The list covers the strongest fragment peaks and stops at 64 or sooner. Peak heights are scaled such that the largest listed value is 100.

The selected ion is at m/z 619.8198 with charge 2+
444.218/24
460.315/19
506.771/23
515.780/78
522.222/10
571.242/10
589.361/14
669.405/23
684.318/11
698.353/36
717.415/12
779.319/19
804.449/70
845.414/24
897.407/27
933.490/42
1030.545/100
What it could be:
- [Gln->pyro-Glu]-QPPESQELLSK (99%)
Formula: C54H87N13O20
Calculated mass: 1237.6190 Da
Intensity explained: 75%
Bonds covered: 6 of 10
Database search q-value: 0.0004
Order not shown by the fragments: Q1-P2, L8-K11
Assigned peaks: y4 at 460.315 | y9-H2O^2 at 506.771 | y9^2 at 515.780 | b5 at 522.222 | int PESQE at 571.242 | y5 at 589.361 | int PESQEL at 684.318 | y6 at 717.415 | b7 at 779.319 | y7 at 804.449 | y8 at 933.490 | y9 at 1030.545

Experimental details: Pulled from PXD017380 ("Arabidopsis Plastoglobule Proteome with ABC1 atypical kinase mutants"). Organism: Arabidopsis thaliana. Sample conditions: strain: Col-0; time: 2.5 weeks growth; medium: soil, 16 hour photoperiod. The digesting enzyme was trypsin. The peptides were measured on Q Exactive.